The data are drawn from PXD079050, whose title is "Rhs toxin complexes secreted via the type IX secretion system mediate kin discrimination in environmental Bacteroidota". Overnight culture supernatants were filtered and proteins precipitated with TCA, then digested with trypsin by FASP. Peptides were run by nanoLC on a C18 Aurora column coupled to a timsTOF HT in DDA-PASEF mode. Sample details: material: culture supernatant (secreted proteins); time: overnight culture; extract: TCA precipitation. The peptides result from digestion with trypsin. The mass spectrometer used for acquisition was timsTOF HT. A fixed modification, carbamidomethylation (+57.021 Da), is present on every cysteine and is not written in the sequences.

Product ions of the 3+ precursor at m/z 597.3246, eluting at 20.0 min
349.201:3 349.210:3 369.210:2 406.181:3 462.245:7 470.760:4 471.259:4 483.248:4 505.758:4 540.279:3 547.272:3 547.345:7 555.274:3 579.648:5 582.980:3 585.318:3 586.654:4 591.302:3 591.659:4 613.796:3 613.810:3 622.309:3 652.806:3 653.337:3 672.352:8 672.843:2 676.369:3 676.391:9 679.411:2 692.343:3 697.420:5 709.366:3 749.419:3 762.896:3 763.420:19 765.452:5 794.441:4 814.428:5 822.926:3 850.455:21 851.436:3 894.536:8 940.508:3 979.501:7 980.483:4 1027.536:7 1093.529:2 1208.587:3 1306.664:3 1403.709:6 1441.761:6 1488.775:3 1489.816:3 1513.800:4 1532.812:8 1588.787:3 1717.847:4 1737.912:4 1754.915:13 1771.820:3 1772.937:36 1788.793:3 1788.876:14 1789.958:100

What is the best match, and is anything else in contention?
KEKPLTNESSEVVTTK
Probability: 0.99

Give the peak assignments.
- 349.21: y_3
- 547.35: y_5
- 676.39: y_6
- 763.42: y_7
- 850.46: y_8
- 979.50: y_9
- 1093.53: y_10
- 547.27: y_10²⁺
- 1532.81: y_14
- 697.42: b_6
- 940.51: b_8
- 470.76: b_8²⁺
- 1027.54: b_9
- 622.31: b_11²⁺
- 1441.76: b_13
- 822.93: y_15-NH3²⁺
- 369.21: b_3-NH3
- 679.41: b_6-H2O
- 794.44: b_7-NH3
- 462.25: b_8-NH3²⁺
- 505.76: b_9-NH3²⁺
- 613.80: b_11-NH3²⁺
- 762.90: b_14-H2O²⁺
- 591.66: prec-NH3³⁺
- 1789.96: prec
- 555.27: PLTNE internal
- 471.26: b_8²⁺ M+1

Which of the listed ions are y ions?
y3, y5, y6, y7, y8, y9, y10 and y14.